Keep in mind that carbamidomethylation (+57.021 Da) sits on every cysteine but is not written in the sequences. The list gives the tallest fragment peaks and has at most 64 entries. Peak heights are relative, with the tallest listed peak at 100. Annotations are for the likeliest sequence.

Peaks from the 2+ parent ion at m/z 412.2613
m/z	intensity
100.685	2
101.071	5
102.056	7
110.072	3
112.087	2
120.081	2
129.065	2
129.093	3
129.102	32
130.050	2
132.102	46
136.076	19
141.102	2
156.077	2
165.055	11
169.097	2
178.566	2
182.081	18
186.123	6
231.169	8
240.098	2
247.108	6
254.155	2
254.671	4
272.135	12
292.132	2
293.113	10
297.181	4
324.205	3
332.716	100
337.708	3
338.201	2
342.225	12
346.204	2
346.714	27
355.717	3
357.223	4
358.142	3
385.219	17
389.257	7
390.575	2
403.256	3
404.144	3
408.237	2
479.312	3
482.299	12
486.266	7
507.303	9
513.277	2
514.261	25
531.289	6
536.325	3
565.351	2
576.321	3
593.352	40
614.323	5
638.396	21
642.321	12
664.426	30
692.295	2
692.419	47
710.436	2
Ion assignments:
112.09	immonium R-NH3
132.10	y1
169.10	b2-NH3
186.12	b2
231.17	y2
297.18	b6++
337.71	b7-H2O++
338.20	b7-NH3++
342.23	b3
346.71	b7++
403.26	parent-H2O++
408.24	int RPPG
479.31	int KRPP
482.30	y5
536.33	b5
576.32	b6-NH3
593.35	b6
638.40	y6
664.43	a7
692.42	b7
Candidate peptides:
  GKRPPGVL (0.99)
PTMs: none
Elemental formula: C37H66N12O9
Monoisotopic mass: 822.5076 Da
Explained intensity: 43%
Backbone bonds with an ion: 5 of 7
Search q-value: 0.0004
From protein: 2',3'-cyclic-nucleotide 3'-phosphodiesterase (CNP, P09543)
Taxon: Homo sapiens
Measured neutral mass: 822.508 Da
Stretches of unproven order: G1-K2

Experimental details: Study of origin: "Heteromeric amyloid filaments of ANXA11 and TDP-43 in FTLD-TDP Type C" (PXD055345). Sample origin: Homo sapiens. Sample details: material: prefrontal cortex, sarkosyl-insoluble filament extract; clinical group: FTLD-TDP type C; extract: sarkosyl-insoluble, chymotrypsin digest; fraction: 5. Digest: chymotrypsin. Fragmentation by HCD; spectra measured on Q Exactive Plus.